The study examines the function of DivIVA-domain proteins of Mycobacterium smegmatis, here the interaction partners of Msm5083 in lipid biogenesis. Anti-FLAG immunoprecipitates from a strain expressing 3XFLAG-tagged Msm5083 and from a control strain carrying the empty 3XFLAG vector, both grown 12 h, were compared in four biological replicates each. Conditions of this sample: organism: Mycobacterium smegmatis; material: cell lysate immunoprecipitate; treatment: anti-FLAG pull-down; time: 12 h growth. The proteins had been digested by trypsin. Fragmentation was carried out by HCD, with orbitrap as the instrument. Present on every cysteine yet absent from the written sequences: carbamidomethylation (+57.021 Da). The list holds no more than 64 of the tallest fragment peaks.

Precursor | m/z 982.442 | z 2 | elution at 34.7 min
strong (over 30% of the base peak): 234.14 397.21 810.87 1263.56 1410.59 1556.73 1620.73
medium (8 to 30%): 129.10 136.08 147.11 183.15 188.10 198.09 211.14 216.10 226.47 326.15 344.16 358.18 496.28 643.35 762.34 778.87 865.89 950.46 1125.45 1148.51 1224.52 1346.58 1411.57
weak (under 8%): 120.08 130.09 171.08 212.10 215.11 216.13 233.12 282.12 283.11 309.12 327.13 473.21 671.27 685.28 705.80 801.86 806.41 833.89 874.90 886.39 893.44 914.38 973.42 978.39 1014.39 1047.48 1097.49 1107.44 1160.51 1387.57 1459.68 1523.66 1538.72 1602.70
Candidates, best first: {"NTQPIM[Oxidation]DTD[Dehydrated]GSYFVYSK": "probable"}
Calculated mass: 1962.8669 Da | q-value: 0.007
Annotation: {"y14(2+)": 810.87, "y14": 1620.73, "y14-CH4SO": 1556.73, "y3": 397.21, "y12": 1410.59, "y2": 234.14, "y11": 1263.56, "b3-H2O": 326.15, "y14-CH4SO(2+)": 778.87, "internal-PI-CO": 183.15, "b2": 216.10, "y15-H2O(2+)": 865.89, "b3": 344.16, "y12-CH4SO": 1346.58, "b2-H2O": 198.09, "y4": 496.28, "internal-PIM[Oxidation]": 358.18, "internal-PI": 211.14, "y1": 147.11, "a2": 188.10, "y8": 950.46, "y5": 643.35, "y1-H2O": 129.10, "imm(Y)": 136.08, "y13(2+)": 762.34, "y14-H2O(2+)": 801.86, "y6": 806.41, "b3-NH3": 327.13, "imm(F)": 120.08, "y9": 1047.48, "y13": 1523.66, "y13-CH4SO": 1459.68, "y14-H2O": 1602.70, "y12(2+)": 705.80, "y1-NH3": 130.09, "y15(2+)": 874.90, "y2-H2O": 216.13, "internal-PIM[Oxidation]D": 473.21, "y7": 893.44, "internal-PIM[Oxidation]DTD[Dehydrated]": 671.27}